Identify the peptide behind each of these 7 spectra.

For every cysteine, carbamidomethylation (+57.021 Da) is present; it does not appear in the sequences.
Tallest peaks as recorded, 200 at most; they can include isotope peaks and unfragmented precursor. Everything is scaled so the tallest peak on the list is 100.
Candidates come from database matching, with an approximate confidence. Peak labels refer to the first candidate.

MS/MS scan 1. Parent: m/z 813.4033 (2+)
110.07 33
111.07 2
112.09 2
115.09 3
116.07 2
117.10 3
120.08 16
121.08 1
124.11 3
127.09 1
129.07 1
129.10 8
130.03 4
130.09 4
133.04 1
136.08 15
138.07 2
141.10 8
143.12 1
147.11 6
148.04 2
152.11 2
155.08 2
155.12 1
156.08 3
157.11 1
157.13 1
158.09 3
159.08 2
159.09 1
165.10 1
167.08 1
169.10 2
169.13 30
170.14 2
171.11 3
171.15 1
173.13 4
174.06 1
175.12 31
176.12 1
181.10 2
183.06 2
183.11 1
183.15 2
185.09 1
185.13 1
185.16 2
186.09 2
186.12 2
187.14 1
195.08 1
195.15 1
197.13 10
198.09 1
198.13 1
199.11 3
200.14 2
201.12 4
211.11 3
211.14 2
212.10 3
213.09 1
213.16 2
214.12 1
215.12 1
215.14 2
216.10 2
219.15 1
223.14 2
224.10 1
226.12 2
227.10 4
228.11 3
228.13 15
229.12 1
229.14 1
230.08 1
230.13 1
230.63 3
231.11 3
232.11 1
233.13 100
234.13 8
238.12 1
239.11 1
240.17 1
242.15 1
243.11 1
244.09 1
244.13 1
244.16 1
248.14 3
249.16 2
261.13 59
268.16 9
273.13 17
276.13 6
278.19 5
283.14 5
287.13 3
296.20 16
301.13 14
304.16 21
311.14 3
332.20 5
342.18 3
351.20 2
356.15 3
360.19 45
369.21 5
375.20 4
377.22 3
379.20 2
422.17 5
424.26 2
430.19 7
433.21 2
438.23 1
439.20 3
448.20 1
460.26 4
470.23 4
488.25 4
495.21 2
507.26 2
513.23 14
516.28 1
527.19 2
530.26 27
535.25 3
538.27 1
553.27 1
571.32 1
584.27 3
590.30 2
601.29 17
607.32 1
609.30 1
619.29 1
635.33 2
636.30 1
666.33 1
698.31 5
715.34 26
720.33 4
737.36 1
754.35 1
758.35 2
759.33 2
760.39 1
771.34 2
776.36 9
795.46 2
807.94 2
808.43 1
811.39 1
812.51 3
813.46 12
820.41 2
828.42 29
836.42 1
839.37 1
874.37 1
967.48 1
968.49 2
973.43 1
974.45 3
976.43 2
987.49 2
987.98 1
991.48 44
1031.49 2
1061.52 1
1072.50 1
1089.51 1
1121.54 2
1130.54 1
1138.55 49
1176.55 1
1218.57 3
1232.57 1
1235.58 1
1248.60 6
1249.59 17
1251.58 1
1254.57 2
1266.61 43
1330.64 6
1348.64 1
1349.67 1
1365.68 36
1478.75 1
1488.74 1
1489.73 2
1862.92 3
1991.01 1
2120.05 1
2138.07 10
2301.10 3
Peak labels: y1 +R = 175.12, y2 +E = 304.16, y3 +E = 433.21, y4 +P = 530.26, y5 +A = 601.29, y6 +N = 715.34, y7 +L = 828.42, y8 +Y = 991.48, y9 +F = 1138.55, y10 +Q = 1266.61, y11 +V = 1365.68, y12 +I = 1478.75, b2 +M[+15.9949]I = 261.13, b3 +V = 360.19, b4 +Q = 488.25, b5 +F = 635.33, y1-H2O = 157.11, y1-NH3 = 158.09, y2-NH3 = 287.13, y4-NH3 = 513.23, y5-NH3 = 584.27, y6-NH3 = 698.31, y7-NH3 = 811.39, y8-NH3 = 974.45, y10-H2O = 1248.60, y10-NH3 = 1249.59, y11-NH3 = 1348.64, b2-CH4SO = 197.13, b3-CH4SO = 296.20, b3-H2O = 342.18, a2 = 233.13, a3 = 332.20, a4 = 460.26, AP-CO internal = 141.10, AP internal = 169.10, IV-CO internal = 185.16, NA internal = 186.09, PE-CO internal = 199.11, VQ-CO internal = 200.14, IV internal = 213.16, PE internal = 227.10, VQ internal = 228.13, QF-CO internal = 248.14, QF internal = 276.13, FY-CO internal = 283.14, FY internal = 311.14, PEE internal = 356.15, VQF internal = 375.20, QFY internal = 439.20, VQFY internal = 538.27, imm(R-NH3) = 112.09, imm(F) = 120.08, imm(Y) = 136.08, imm(F) isotope = 121.08, y1 isotope = 176.12, b2-CH4SO isotope = 198.13, VQ internal isotope = 229.14, a2 isotope = 234.13
Possible peptides:
1. M[+15.9949]IVQFYLNAPEER 0.99
Theoretical neutral mass: 1624.7919 Da; Share of listed intensity explained: 65%; Stretches of unproven order: none

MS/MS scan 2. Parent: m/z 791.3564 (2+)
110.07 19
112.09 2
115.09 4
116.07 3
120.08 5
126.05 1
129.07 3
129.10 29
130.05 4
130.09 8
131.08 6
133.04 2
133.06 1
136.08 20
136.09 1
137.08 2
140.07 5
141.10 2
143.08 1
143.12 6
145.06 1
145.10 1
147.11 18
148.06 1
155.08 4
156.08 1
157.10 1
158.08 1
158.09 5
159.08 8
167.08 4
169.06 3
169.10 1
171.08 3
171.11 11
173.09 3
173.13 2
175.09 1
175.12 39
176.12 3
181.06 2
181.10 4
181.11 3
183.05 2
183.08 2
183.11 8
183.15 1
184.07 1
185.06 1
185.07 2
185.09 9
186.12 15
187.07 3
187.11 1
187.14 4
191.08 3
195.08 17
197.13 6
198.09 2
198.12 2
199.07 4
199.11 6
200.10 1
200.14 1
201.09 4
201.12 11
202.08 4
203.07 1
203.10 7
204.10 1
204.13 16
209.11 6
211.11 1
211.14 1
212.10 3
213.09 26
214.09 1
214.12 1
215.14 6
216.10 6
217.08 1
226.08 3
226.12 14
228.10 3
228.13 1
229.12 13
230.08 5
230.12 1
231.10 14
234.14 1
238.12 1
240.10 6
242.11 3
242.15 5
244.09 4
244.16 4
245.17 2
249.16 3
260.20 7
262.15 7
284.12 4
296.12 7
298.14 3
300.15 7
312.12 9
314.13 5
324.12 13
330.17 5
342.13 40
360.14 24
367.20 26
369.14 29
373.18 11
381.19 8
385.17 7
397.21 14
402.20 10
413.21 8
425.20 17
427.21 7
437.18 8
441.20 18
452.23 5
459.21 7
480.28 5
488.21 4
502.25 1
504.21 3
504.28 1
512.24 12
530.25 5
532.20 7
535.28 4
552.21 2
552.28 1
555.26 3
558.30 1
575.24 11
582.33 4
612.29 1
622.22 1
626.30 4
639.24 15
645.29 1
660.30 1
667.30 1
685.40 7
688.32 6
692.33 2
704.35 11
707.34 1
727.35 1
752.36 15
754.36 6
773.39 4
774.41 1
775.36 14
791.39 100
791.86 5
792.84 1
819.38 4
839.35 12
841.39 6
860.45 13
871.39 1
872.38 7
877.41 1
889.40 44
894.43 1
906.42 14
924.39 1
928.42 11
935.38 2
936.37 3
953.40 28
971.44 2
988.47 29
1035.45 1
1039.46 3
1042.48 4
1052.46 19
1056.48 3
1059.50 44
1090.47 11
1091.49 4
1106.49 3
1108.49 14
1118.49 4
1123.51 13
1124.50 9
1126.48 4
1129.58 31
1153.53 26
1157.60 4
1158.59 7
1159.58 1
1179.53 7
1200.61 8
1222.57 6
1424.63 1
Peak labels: y1 +R = 175.12, y3 +M[+15.9949]D = 437.18, y4 +D = 552.21, y5 +S = 639.24, y7 +SI = 839.35, y8 +N = 953.40, y9 +V = 1052.46, y10 +A = 1123.51, y11 +V = 1222.57, b2 +ET = 231.10, b3 +E = 360.14, b4 +V = 459.21, b5 +A = 530.25, y1-NH3 = 158.09, y3-CH4SO = 373.18, y4-CH4SO = 488.21, y5-CH4SO = 575.24, y5-NH3 = 622.22, y6-CH4SO = 688.32, y7-CH4SO = 775.36, y8-CH4SO = 889.40, y8-H2O = 935.38, y8-NH3 = 936.37, y9-CH4SO = 988.47, y9-NH3 = 1035.45, y10-CH4SO = 1059.50, b2-H2O = 213.09, b3-H2O = 342.13, b4-H2O = 441.20, b5-H2O = 512.24, a2 = 203.10, a5 = 502.25, EVA internal = 300.15, TEV internal = 330.17, NSIS internal = 402.20, imm(R-NH3) = 112.09, y1 isotope = 176.12, b2-H2O isotope = 214.09
Possible peptides:
1. ETEVAVNSISDM[+15.9949]DR 0.99
Theoretical neutral mass: 1580.6988 Da; Share of listed intensity explained: 33%; Protein match: Uncharacterized protein LOC118268325 (LOC118268325, A0A9R0D3E7); Stretches of unproven order: E1-T2, S8-I9, M12-D13

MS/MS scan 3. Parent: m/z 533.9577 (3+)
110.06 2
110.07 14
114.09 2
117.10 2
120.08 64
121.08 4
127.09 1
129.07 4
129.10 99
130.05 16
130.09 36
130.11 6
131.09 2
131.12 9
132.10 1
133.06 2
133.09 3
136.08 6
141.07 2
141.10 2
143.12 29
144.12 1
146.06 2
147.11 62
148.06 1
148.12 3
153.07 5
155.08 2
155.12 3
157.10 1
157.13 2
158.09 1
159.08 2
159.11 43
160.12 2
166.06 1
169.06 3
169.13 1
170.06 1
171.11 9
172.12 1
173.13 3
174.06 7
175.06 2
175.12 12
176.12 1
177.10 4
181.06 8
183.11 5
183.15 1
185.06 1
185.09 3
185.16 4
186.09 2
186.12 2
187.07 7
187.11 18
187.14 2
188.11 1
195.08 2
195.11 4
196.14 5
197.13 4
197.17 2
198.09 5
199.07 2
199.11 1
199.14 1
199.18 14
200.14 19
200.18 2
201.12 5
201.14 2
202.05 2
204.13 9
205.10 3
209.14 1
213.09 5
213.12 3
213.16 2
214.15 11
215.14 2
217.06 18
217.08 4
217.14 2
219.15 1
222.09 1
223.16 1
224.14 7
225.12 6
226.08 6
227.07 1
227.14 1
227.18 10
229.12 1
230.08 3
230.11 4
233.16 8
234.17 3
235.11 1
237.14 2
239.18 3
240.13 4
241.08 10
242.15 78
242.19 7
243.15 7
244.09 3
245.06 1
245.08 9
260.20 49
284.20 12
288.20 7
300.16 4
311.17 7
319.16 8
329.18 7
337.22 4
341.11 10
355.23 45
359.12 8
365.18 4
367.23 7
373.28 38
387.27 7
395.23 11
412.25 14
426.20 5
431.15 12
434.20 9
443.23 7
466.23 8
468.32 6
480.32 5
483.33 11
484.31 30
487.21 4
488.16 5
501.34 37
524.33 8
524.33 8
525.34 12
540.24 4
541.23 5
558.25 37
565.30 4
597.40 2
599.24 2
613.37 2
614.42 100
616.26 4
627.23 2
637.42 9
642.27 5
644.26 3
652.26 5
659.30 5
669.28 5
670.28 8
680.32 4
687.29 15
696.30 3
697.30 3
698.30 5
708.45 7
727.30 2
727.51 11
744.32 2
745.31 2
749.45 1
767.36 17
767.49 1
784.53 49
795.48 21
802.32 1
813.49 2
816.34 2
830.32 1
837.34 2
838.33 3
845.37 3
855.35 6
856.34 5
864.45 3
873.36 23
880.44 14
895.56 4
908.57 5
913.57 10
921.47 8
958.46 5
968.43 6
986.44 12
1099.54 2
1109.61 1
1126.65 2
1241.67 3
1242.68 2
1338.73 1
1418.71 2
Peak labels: y1 +K = 147.11, y2 +L = 260.20, y3 +I = 373.28, y3++ = 187.14, y4 +Q = 501.34, y5 +L = 614.42, y6 +L = 727.51, y7 +G = 784.53, y8 +E = 913.57, b2 +AK = 200.14, b3 +E = 329.18, b4 +N = 443.23, b5 +D = 558.25, b6 +E = 687.29, b7 +E = 816.34, b8 +G = 873.36, b9 +L = 986.44, y1-H2O = 129.10, y1-NH3 = 130.09, y2-H2O = 242.19, y4-H2O = 483.33, y4-NH3 = 484.31, y5-NH3 = 597.40, y8-H2O = 895.56, b2-NH3 = 183.11, b3-H2O = 311.17, b4-NH3 = 426.20, b5-H2O = 540.24, b5-NH3 = 541.23, b6-H2O = 669.28, b8-H2O = 855.35, b8-NH3 = 856.34, b9-H2O = 968.43, a6 = 659.30, a8 = 845.37, GLL internal = 284.20, EGL internal = 300.16, END-H2O internal = 341.11, LLQ internal = 355.23, END internal = 359.12, GLLQ internal = 412.25, LLQI internal = 468.32, KEND internal = 487.21, y1-H2O isotope = 130.11, y1-NH3 isotope = 131.09, y1 isotope = 148.12, b2 isotope = 201.14
Possible peptides:
1. AKENDEEGLLQILK 0.99
Theoretical neutral mass: 1598.8516 Da; Share of listed intensity explained: 49%; Stretches of unproven order: A1-K2

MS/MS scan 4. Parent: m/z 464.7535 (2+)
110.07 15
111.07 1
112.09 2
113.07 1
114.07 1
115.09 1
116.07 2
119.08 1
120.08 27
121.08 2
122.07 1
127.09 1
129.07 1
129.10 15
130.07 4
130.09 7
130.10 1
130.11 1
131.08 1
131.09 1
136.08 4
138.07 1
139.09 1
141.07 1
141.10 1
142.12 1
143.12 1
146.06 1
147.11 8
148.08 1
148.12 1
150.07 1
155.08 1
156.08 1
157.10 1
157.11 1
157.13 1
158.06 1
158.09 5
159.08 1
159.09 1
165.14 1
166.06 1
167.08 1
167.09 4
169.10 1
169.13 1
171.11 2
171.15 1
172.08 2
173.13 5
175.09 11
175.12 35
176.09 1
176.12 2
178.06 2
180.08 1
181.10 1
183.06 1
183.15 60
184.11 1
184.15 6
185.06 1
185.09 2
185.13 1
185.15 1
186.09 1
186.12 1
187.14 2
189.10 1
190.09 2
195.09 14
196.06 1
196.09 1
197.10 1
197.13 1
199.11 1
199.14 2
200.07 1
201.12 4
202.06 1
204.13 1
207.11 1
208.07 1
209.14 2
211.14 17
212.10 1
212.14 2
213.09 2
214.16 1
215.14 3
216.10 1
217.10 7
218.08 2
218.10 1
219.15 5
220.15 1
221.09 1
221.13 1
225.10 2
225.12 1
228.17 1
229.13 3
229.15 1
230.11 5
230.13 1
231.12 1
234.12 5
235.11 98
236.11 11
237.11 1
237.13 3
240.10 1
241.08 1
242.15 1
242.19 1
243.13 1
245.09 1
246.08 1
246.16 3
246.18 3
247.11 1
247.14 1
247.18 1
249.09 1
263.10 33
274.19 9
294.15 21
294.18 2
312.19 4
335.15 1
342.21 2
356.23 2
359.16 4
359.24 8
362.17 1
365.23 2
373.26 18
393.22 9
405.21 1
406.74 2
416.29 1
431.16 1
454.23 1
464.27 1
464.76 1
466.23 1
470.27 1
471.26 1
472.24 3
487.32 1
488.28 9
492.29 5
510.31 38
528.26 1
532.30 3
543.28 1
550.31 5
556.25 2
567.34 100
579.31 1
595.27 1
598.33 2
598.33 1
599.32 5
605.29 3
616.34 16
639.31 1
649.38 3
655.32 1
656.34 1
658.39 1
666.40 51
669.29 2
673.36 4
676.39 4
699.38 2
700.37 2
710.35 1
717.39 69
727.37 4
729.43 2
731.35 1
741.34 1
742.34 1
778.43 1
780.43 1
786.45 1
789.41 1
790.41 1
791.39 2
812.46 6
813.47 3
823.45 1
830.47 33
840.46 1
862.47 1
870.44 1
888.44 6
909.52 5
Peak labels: y1 +R = 175.12, y2 +V = 274.19, y3 +V = 373.26, y4 +H = 510.31, y5 +G = 567.34, y6 +V = 666.40, b2 +DF = 263.10, b3 +V = 362.17, b5 +GH = 556.25, b6 +V = 655.32, y1-H2O = 157.11, y1-NH3 = 158.09, y3-NH3 = 356.23, y4-NH3++ = 247.14, y5-NH3 = 550.31, y6-NH3 = 649.38, b2-H2O = 245.09, a2 = 235.11, a5 = 528.26, precursor++ = 464.76, VG-CO internal = 129.10, VG internal = 157.10, GH-CO internal = 167.09, VV-CO internal = 171.15, GH internal = 195.09, VV internal = 199.14, HV-CO internal = 209.14, HV internal = 237.13, VGH internal = 294.15, VGHV internal = 393.22, imm(H) = 110.07, imm(R-NH3) = 112.09, imm(F) = 120.08, imm(H) isotope = 111.07, imm(F) isotope = 121.08, y1 isotope = 176.12, GH internal isotope = 196.09, a2 isotope = 236.11, a2 2nd isotope = 237.11
Possible peptides:
1. DFVGHVVR 0.99
Theoretical neutral mass: 927.4926 Da; Share of listed intensity explained: 54%; Stretches of unproven order: D1-F2

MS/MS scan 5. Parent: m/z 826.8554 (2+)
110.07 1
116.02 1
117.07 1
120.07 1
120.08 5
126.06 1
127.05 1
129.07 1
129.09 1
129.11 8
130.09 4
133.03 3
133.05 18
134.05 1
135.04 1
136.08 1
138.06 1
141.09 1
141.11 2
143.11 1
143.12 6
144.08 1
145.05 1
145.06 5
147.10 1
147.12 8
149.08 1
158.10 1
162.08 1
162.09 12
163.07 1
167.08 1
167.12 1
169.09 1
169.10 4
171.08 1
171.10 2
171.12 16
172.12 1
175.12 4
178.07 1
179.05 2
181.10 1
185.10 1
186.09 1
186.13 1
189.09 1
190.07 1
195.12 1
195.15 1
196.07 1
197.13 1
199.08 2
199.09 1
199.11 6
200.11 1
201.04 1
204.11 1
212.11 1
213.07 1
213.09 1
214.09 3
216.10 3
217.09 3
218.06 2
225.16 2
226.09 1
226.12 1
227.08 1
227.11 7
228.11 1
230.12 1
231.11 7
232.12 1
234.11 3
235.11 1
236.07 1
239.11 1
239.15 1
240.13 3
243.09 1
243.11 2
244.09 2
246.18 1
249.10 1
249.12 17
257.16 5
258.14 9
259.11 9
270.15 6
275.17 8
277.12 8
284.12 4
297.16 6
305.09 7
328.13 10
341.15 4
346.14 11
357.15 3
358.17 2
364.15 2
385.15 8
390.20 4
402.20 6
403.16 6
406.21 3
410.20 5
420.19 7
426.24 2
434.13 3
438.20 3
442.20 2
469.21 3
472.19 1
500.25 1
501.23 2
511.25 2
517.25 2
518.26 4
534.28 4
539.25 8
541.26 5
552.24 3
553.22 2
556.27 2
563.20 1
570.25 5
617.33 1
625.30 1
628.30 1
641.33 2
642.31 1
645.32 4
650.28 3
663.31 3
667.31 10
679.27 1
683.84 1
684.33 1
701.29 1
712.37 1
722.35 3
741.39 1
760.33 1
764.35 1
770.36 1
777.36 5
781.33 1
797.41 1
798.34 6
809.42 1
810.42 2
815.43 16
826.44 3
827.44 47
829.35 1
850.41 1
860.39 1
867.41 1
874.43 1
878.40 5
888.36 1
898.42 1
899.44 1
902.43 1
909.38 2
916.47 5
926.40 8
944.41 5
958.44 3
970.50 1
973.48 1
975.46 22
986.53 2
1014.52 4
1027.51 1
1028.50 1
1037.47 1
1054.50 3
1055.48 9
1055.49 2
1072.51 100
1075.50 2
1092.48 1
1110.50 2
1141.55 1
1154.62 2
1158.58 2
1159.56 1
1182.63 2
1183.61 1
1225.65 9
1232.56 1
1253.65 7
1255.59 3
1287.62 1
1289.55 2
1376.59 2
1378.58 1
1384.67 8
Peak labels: y1 +K = 147.12, y2 +Q = 275.17, y3 +M = 406.21, y4 +Q = 534.28, y5 +E = 663.31, y6 +N = 777.36, y7 +T = 878.40, y8 +P = 975.46, y9 +P = 1072.51, y11 +GC = 1289.55, y12 +S = 1376.59, b2 +EF = 277.12, b3 +S = 364.15, y2-H2O = 257.16, y2-NH3 = 258.14, y6-NH3 = 760.33, y7-H2O = 860.39, y8-NH3 = 958.44, y9-H2O = 1054.50, y9-NH3 = 1055.48, b2-H2O = 259.11, b3-H2O = 346.14, b4-H2O = 403.16, b5-H2O = 563.20, a2 = 249.12, SGC internal = 305.09, PPTN internal = 410.20, PTNE internal = 442.20, PPTNE internal = 539.25, PTNEQ internal = 570.25, PPTNEQ internal = 667.31, PTNEQM internal = 701.29, imm(F) = 120.08
Possible peptides:
1. EFSGCPPTNEQMQK 0.99
Theoretical neutral mass: 1651.6970 Da; Share of listed intensity explained: 39%; Protein match: Eukaryotic translation initiation factor 3 subunit M (LOC118263919, A0A2H1VD71); Stretches of unproven order: E1-F2, G4-C5

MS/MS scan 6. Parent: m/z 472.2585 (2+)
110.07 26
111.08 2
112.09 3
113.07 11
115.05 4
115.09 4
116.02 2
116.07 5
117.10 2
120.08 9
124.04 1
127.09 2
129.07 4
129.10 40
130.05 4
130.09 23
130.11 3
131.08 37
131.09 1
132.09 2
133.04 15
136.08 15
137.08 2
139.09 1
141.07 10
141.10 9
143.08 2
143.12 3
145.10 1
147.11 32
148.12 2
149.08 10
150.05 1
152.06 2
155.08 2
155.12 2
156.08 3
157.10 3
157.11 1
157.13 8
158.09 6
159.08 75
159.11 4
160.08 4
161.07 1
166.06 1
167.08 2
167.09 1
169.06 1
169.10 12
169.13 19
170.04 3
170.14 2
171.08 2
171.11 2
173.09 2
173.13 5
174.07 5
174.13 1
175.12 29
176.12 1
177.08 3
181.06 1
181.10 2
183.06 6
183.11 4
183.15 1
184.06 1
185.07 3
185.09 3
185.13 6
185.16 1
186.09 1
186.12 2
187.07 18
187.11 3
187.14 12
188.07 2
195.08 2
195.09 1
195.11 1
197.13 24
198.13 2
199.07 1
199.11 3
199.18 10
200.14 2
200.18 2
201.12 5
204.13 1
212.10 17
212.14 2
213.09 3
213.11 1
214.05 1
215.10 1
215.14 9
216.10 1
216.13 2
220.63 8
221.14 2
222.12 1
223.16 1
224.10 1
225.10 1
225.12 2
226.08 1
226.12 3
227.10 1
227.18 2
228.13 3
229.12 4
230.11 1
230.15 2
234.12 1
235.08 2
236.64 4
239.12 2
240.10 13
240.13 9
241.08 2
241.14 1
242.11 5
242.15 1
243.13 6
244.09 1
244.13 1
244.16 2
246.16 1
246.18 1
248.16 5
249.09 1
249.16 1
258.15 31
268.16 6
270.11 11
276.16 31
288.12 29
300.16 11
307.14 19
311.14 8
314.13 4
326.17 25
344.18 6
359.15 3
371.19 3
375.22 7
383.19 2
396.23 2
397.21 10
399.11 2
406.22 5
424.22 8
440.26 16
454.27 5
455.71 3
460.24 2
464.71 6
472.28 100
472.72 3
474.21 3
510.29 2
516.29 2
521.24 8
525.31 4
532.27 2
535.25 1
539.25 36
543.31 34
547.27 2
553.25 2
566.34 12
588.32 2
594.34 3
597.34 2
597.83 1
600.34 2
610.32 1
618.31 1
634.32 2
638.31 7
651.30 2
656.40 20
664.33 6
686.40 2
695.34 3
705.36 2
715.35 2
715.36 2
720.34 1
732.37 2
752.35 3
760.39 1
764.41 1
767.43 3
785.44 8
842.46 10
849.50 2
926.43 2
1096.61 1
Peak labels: y1 +K = 147.11, y2 +E = 276.16, y3 +V = 375.22, y4++ +P = 236.64, y5 +A = 543.31, y6 +L = 656.40, y7 +E = 785.44, y8 +G = 842.46, b2 +TG = 159.08, b3 +E = 288.12, y1-H2O = 129.10, y1-NH3 = 130.09, y2-H2O = 258.15, y5-H2O = 525.31, y7-H2O = 767.43, b2-H2O = 141.07, b3-H2O = 270.11, b4-H2O = 383.19, a2 = 131.08, APV internal = 268.16, GEL internal = 300.16, PVE internal = 326.17, GELA internal = 371.19, APVE internal = 397.21, y1-H2O isotope = 130.11, y1-NH3 isotope = 131.09, a2 isotope = 132.09, y1 isotope = 148.12, b2 isotope = 160.08
Possible peptides:
1. TGELAPVEK 0.99
Theoretical neutral mass: 942.5022 Da; Share of listed intensity explained: 37%; Stretches of unproven order: none

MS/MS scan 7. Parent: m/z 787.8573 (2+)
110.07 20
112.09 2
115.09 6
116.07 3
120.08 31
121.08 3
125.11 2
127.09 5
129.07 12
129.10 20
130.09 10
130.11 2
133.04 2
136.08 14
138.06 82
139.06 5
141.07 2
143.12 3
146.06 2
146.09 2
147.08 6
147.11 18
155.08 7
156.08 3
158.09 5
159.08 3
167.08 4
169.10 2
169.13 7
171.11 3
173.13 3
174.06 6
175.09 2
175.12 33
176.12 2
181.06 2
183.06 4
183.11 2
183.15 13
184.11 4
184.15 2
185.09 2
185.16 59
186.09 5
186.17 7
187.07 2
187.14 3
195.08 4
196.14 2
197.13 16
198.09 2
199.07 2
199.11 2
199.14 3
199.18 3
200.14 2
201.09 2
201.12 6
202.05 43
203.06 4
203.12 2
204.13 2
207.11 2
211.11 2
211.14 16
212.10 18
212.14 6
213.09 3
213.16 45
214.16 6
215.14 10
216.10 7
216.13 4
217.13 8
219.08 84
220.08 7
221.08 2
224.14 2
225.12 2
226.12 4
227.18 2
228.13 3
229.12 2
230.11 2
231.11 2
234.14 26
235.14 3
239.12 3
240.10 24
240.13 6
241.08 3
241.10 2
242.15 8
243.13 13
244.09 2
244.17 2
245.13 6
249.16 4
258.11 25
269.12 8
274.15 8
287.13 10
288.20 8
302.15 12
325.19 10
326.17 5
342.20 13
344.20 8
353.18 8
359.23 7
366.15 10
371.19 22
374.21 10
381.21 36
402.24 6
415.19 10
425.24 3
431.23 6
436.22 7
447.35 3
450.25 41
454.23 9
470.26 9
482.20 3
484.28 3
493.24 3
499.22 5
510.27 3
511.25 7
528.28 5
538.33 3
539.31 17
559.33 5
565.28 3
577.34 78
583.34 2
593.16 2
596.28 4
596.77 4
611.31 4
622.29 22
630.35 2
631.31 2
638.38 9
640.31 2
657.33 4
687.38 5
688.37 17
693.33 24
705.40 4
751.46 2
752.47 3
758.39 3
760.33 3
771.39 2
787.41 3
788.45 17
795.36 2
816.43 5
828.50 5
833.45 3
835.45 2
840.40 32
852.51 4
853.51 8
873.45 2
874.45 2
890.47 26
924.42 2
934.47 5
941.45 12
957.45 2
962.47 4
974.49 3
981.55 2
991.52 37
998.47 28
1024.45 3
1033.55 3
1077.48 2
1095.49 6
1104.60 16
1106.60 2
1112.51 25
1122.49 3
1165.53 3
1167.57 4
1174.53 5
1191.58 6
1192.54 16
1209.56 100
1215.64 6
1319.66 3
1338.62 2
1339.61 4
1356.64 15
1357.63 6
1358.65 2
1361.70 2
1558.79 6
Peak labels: y1 +R = 175.12, y3 +QF = 450.25, y4 +D = 565.28, y5 +G = 622.29, y6 +A = 693.33, y7 +F = 840.40, y8 +T = 941.45, y9 +G = 998.47, y10 +N = 1112.51, y11 +P = 1209.56, y12 +F = 1356.64, b2 +AM[+15.9949] = 219.08, b3 +F = 366.15, y1-NH3 = 158.09, y8-NH3 = 924.42, y10-NH3 = 1095.49, y11-NH3 = 1192.54, y11-H2O++ = 596.28, y11-NH3++ = 596.77, y12-H2O = 1338.62, y12-NH3 = 1339.61, b2-CH4SO = 155.08, b3-CH4SO = 302.15, AGD internal = 244.09, PNG internal = 269.12, imm(R-NH3) = 112.09, imm(F) = 120.08, imm(F) isotope = 121.08, y1 isotope = 176.12, b2 isotope = 220.08, y12 isotope = 1357.63
Possible peptides:
1. AM[+15.9949]FPNGTFAGDQFR 0.99
Theoretical neutral mass: 1573.6984 Da; Share of listed intensity explained: 29%; Stretches of unproven order: A1-M2, Q12-F13

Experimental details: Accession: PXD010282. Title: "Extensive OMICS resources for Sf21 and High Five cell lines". The study covers Spodoptera frugiperda and Trichoplusia ni. Proteins were digested with trypsin. Processing: isotope clusters collapsed and converted to charge 1; other peaks left as measured.